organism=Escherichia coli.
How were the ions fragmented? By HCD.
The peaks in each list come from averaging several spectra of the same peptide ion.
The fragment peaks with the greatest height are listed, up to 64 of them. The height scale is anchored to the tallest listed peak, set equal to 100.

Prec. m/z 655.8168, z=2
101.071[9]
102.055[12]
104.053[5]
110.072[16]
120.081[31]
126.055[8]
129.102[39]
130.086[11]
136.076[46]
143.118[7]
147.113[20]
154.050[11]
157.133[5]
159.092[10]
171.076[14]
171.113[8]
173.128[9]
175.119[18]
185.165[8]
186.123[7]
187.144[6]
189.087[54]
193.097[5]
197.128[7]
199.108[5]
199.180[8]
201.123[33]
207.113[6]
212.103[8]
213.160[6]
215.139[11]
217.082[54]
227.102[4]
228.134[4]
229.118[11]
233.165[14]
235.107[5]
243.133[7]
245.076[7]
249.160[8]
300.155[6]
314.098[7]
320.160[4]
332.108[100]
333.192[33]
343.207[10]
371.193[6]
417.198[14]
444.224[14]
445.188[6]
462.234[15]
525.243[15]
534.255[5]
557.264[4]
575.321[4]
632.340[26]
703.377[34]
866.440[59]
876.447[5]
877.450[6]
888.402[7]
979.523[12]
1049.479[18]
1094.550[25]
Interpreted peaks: 147.113 y1 | 333.192 y2 | 462.234 y3 | 575.321 y4 | 632.340 y5 | 703.377 y6 | 866.440 y7 | 979.523 y8 | 1094.550 y9 | 217.082 b2 | 332.108 b3 | 445.188 b4 | 129.102 y1-H2O | 130.086 y1-NH3 | 444.224 y3-H2O | 314.098 b3-H2O | 189.087 a2 | 417.198 a4 | 143.118 int(GI-CO) | 171.113 int(GI) | 201.123 int(DI-CO) | 207.113 int(YA-CO) | 215.139 int(IE-CO) | 229.118 int(DI) | 235.107 int(YA) | 243.133 int(IE) | 245.076 int(ED) | 300.155 int(GIE) | 371.193 int(AGIE) | 102.055 imm. E | 136.076 imm. Y | 159.092 imm. W
Assignment: SEDIYAGIEWK
Probability: 99%
Bond coverage: 9 of 10